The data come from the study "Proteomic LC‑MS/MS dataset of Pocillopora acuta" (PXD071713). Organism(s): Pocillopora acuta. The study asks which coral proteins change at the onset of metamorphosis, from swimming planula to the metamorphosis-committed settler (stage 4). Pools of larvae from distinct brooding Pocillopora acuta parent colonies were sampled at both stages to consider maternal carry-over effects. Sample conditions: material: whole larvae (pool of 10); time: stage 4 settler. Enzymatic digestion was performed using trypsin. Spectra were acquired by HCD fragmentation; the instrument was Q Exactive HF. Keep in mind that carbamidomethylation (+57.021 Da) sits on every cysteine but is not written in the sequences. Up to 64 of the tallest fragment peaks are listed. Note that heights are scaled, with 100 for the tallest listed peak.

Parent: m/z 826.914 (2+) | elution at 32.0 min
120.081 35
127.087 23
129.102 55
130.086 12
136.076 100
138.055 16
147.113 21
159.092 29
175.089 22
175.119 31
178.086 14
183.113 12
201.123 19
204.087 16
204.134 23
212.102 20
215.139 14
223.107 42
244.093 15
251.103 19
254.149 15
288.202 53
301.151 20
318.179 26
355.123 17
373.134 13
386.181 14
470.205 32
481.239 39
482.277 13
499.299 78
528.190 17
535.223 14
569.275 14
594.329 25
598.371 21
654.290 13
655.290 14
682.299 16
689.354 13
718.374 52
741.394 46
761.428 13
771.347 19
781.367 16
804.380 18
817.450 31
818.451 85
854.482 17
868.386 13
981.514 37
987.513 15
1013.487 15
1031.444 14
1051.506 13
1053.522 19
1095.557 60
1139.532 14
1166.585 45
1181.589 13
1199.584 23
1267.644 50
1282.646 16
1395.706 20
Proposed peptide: WAQTANYGYVPNLR - 0.99
Mods: none; Formula: C76H109N21O21; Monoisotopic mass: 1651.8107 Da; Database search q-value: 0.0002; Residues whose order the peaks leave open: W1-A2, P11-N12
Peak identities:
120.081 35 none
127.087 23 none
129.102 55 none
130.086 12 none
136.076 100 imm Y
138.055 16 none
147.113 21 none
159.092 29 imm W
175.089 22 none
175.119 31 y(1)
178.086 14 none
183.113 12 none
201.123 19 none
204.087 16 none
204.134 23 none
212.102 20 PN internal
215.139 14 none
223.107 42 none
244.093 15 none
251.103 19 none
254.149 15 none
288.202 53 y(2)
301.151 20 AQT internal
318.179 26 none
355.123 17 none
373.134 13 none
386.181 14 b(3)
470.205 32 b(4)-NH3
481.239 39 none
482.277 13 y(4)-NH3
499.299 78 y(4)
528.190 17 none
535.223 14 none
569.275 14 none
594.329 25 none
598.371 21 y(5)
654.290 13 none
655.290 14 none
682.299 16 none
689.354 13 y(12)-H2O²⁺
718.374 52 none
741.394 46 none
761.428 13 y(6)
771.347 19 none
781.367 16 none
804.380 18 none
817.450 31 none
818.451 85 y(7)
854.482 17 none
868.386 13 none
981.514 37 y(8)
987.513 15 none
1013.487 15 none
1031.444 14 none
1051.506 13 none
1053.522 19 none
1095.557 60 y(9)
1139.532 14 none
1166.585 45 y(10)
1181.589 13 none
1199.584 23 none
1267.644 50 y(11)
1282.646 16 none
1395.706 20 y(12)
Probable second peptide in the scan: YSPNGEHFVSGGADGM(+15.99)IFLYNGK/3 at m/z 826.04, with 147.113 is y(1); 204.134 is y(2); 251.103 is b(2); 318.179 is y(3); 481.239 is y(4); 741.394 is y(6); 854.482 is y(7)